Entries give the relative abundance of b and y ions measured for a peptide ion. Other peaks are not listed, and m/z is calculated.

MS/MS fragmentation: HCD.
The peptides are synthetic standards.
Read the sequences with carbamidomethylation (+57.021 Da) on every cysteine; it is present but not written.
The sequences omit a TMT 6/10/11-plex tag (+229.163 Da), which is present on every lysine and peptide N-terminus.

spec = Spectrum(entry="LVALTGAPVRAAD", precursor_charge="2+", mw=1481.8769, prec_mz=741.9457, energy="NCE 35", peaks={343.25: (999, "b1"), 442.32: (799, "b2"), 1041.57: (799, "y11"), 855.55: (509, "b7"), 513.36: (440, "b3"), 857.45: (370, "y9"), 604.39: (360, "b10 2+"), 1140.64: (360, "y12"), 626.44: (330, "b4"), 970.53: (260, "y10"), 675.43: (240, "b12 2+"), 756.40: (220, "y8"), 784.51: (180, "b6"), 727.49: (160, "b5"), 628.34: (140, "y6"), 639.91: (100, "b11 2+"), 432.22: (60, "y4"), 1051.67: (60, "b9"), 699.38: (50, "y7"), 134.04: (30, "y1"), 205.08: (30, "y2")})

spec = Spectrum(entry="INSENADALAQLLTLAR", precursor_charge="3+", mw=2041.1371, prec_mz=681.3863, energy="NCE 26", peaks={885.55: (999, "y8"), 1044.52: (999, "b8"), 573.37: (789, "y5"), 814.51: (736, "y7"), 460.29: (710, "y4"), 686.46: (578, "y6"), 673.37: (289, "b4"), 998.64: (276, "y9"), 973.48: (237, "b7"), 1157.60: (237, "b9"), 787.41: (224, "b5"), 359.24: (210, "y3"), 246.16: (197, "y2"), 1228.64: (184, "b10"), 175.12: (158, "y1"), 858.45: (105, "b6"), 1069.67: (105, "y10"), 1184.70: (79, "y11"), 457.30: (66, "b2"), 793.43: (66, "y15 2+"), 544.33: (53, "b3"), 443.28: (39, "y8 2+"), 499.82: (39, "y9 2+"), 343.25: (26, "b1")})

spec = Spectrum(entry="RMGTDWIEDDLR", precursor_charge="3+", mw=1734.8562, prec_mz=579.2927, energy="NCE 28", peaks={724.84: (999, "b10 2+"), 288.20: (719, "y2"), 395.71: (440, "b5 2+"), 667.32: (110, "b9 2+"), 946.46: (90, "y7"), 403.23: (50, "y3"), 545.29: (50, "b7 2+"), 609.81: (50, "b8 2+"), 647.30: (50, "y5"), 175.12: (40, "y1"), 488.75: (30, "b6 2+"), 790.41: (30, "b5"), 518.26: (20, "y4"), 760.38: (20, "y6"), 781.38: (20, "b11 2+")})

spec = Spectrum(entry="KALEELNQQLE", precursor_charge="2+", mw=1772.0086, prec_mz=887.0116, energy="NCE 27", peaks={756.94: (999, "b9 2+"), 692.91: (430, "b8 2+"), 813.48: (420, "b10 2+"), 628.88: (160, "b7 2+"), 515.32: (80, "b5 2+"), 571.86: (70, "b6 2+"), 261.14: (50, "y2"), 389.20: (50, "y3"), 1142.72: (50, "b6"), 1256.76: (50, "b7"), 148.06: (40, "y1"), 587.43: (40, "b1"), 1029.63: (40, "b5"), 771.55: (30, "b3"), 900.59: (30, "b4"), 1384.82: (30, "b8"), 517.26: (20, "y4"), 658.47: (20, "b2"), 631.30: (10, "y5")})

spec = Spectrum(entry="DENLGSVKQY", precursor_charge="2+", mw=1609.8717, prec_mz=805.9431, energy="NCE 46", peaks={345.20: (999, "b1"), 588.28: (969, "b3"), 474.24: (689, "b2"), 758.39: (390, "b5"), 845.42: (350, "b6"), 701.37: (260, "b4"), 667.40: (180, "y3"), 944.49: (70, "b7"), 910.52: (60, "y6"), 766.47: (40, "y4"), 853.50: (30, "y5"), 182.08: (20, "y1"), 310.14: (20, "y2"), 651.38: (20, "b8 2+"), 1023.60: (20, "y7")})

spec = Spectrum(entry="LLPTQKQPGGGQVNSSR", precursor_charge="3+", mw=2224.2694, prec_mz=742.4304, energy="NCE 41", peaks={343.25: (999, "b1"), 456.34: (539, "b2"), 958.47: (470, "y10"), 175.12: (200, "y1"), 570.38: (140, "b6 2+"), 634.41: (140, "b7 2+"), 885.48: (140, "y15 2+"), 861.42: (80, "y9"), 1086.53: (70, "y11"), 463.23: (60, "y4"), 262.15: (50, "y2"), 349.18: (50, "y3"), 562.29: (40, "y5"), 654.44: (40, "b4"), 768.47: (40, "b11 2+"), 782.50: (40, "b5"), 804.40: (40, "y8"), 832.50: (40, "b12 2+"), 722.40: (30, "y12 2+"), 747.37: (30, "y7"), 942.02: (30, "y16 2+"), 690.35: (20, "y6"), 711.45: (20, "b9 2+"), 786.43: (20, "y13 2+"), 836.95: (20, "y14 2+"), 1443.79: (20, "y12"), 553.39: (10, "b3"), 739.96: (10, "b10 2+"), 1769.95: (10, "y15")})

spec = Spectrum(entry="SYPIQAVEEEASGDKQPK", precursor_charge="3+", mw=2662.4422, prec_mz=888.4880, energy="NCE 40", peaks={473.33: (999, "y2"), 480.27: (859, "b2"), 317.20: (749, "b1"), 376.28: (619, "y1"), 889.50: (579, "b6"), 479.83: (430, "y4 2+"), 690.40: (390, "b4"), 818.46: (340, "b5"), 958.64: (220, "y4"), 988.57: (150, "b7"), 577.32: (120, "b3"), 644.88: (110, "y8 2+"), 1117.61: (100, "b8"), 773.93: (90, "y10 2+"), 887.98: (90, "y12 2+"), 1288.76: (90, "y8"), 565.85: (80, "y6 2+"), 601.39: (80, "y3"), 838.45: (80, "y11 2+"), 1092.60: (80, "y16 2+"), 1130.69: (80, "y6"), 1217.73: (80, "y7"), 609.37: (70, "y7 2+"), 709.41: (70, "y9 2+"), 987.53: (70, "y14 2+"), 1246.65: (70, "b9"), 923.50: (60, "y13 2+"), 1375.69: (50, "b10"), 1446.73: (50, "b11"), 1546.85: (50, "y10"), 1096.07: (40, "b16 2+")})

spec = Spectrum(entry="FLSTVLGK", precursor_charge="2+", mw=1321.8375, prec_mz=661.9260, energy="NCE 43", peaks={377.24: (999, "b1"), 433.30: (609, "y2"), 546.38: (430, "y3"), 490.32: (360, "b2"), 678.40: (310, "b4"), 376.28: (280, "y1"), 577.35: (240, "b3"), 777.47: (220, "b5"), 833.53: (190, "y6"), 645.45: (140, "y4"), 946.61: (110, "y7"), 746.50: (100, "y5"), 890.55: (100, "b6")})

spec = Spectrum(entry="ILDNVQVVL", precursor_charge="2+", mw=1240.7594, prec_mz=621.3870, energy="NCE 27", peaks={912.54: (999, "b6"), 685.41: (634, "b4"), 1011.60: (594, "b7"), 784.48: (486, "b5"), 231.17: (459, "y2"), 571.37: (67, "b3"), 330.24: (40, "y3"), 456.34: (40, "b2"), 132.10: (27, "y1"), 458.30: (27, "y4"), 343.25: (13, "b1"), 1110.67: (13, "b8")})